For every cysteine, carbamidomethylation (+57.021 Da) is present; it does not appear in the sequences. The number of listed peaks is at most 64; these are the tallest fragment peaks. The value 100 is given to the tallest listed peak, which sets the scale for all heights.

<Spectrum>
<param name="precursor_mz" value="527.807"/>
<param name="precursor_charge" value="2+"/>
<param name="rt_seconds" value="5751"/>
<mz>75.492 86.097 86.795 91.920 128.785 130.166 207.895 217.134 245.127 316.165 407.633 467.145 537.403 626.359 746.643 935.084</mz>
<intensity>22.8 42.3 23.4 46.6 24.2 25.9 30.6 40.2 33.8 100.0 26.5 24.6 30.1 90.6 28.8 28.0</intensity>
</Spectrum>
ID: PFALPLGSPR
Certainty: tentative, 60%
Lower-ranked matches: anything else (tentative, 40%)
Fragment assignments: {"y6": 626.359, "b2": 245.127, "b3": 316.165, "a2": 217.134, "immonium L/I": 86.097}

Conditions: The sample derives from Homo sapiens. Experimental condition: material: cell line lysate, R-catcher-enriched proteins; treatment: R-catcher pull-down (N-terminal arginylation binder); extract: whole-protein tryptic digest, high-pH RPLC fractionated; fraction: high-pH fraction 03. The protein sample was treated with trypsin for digestion. Spectra from Q Exactive, fragmentation method HCD.